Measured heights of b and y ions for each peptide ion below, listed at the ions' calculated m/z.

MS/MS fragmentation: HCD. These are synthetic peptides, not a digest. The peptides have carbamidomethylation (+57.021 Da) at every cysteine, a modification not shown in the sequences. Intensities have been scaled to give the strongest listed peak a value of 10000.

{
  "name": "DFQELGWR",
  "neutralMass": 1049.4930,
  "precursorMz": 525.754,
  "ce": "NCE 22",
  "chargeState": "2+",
  "x": [175.1190,263.1026,266.1555,361.1983,391.1612,394.7061,418.2197,468.2403,520.2038,531.3038,633.2878,660.3464,690.3093,788.4050,876.3887],
  "height": [1600,5000,200,1500,3101,6401,10000,1300,3701,6001,1899,9102,500,8101,300],
  "assignment": ["y1","b2","y4²⁺","y2","b3","y6²⁺","y3","y7²⁺","b4","y4","b5","y5","b6","y6","b7"]
}

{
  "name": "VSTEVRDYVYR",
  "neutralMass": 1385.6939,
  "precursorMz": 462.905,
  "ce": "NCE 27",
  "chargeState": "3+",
  "x": [175.1190,187.1077,338.1823,485.7589,550.2802,600.3140,600.8040,644.3200],
  "height": [300,700,100,1500,800,300,5601,10000],
  "assignment": ["y1","b2","y2","y7²⁺","y8²⁺","y4","y9²⁺","y10²⁺"]
}

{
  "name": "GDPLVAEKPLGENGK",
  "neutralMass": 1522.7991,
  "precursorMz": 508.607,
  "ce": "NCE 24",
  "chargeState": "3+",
  "x": [173.0557,270.1085,357.6927,383.1925,421.7402,482.2609,486.2614,504.2412,521.7800,571.3142,627.8563,676.3826,714.3781],
  "height": [1333,667,1333,1000,333,1000,667,667,5334,10000,3332,9333,2000],
  "assignment": ["b2","b3","y7²⁺","b4","y8²⁺","b5","y9²⁺","y5","y10²⁺","y11²⁺","y12²⁺","y13²⁺","y7"]
}

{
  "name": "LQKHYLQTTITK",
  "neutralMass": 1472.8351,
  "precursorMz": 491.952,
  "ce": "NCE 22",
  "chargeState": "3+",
  "x": [147.1128,242.1499,248.1605,335.6872,392.2292,456.2585,484.2766,506.7823,507.3038,552.8060,557.3062,563.3399,613.8482,616.8535,664.3721,670.3671,680.8828,691.3985,804.4825,967.5459],
  "height": [1500,2200,1100,900,5000,1400,600,400,500,1899,1000,2500,1400,10000,2900,500,3301,3601,500,400],
  "assignment": ["y1","b2","y2","b5²⁺","b6²⁺","b7²⁺","y8²⁺","b8²⁺","b4","y9²⁺","b9²⁺","y5","b10²⁺","y10²⁺","b11²⁺","b5","y11²⁺","y6","y7","y8"]
}

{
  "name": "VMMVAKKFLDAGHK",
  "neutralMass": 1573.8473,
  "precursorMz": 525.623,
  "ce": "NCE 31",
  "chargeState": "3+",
  "x": [147.1128,231.1162,284.1717,341.1932,362.1566,394.2085,412.2303,458.2560,522.3035,527.2573,557.8220,607.3562,640.3413,672.8765,714.8782,738.3967,787.4097,915.5047,1114.6367],
  "height": [4399,4299,700,200,1100,300,2100,600,1100,1200,2500,3999,1000,10000,700,4900,2000,1200,400],
  "assignment": ["y1","b2","y2","y3","b3","y7²⁺","y4","y8²⁺","y9²⁺","y5","y10²⁺","y11²⁺","y6","y12²⁺","b13²⁺","y13²⁺","y7","y8","y10"]
}

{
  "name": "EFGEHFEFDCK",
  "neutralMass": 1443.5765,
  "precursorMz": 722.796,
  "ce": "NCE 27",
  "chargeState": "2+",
  "x": [147.1128,277.1183,307.1435,334.1397,422.1704,463.1823,491.7080,556.2293,569.2388,584.7401,600.2413,658.2742,698.2814,747.3097,845.3498,876.3522,982.4088,1023.4207,1111.4513,1138.4476,1168.4728,1298.4783],
  "height": [1801,600,10000,300,1100,300,1700,500,1600,3000,1400,2900,1500,1400,3101,1100,3101,900,400,4399,2500,700],
  "assignment": ["y1","b2","y2","b3","y3","b4","y7²⁺","y8²⁺","y4","y9²⁺","b5","y10²⁺","y5","b6","y6","b7","y7","b8","y8","b9","y9","b10"]
}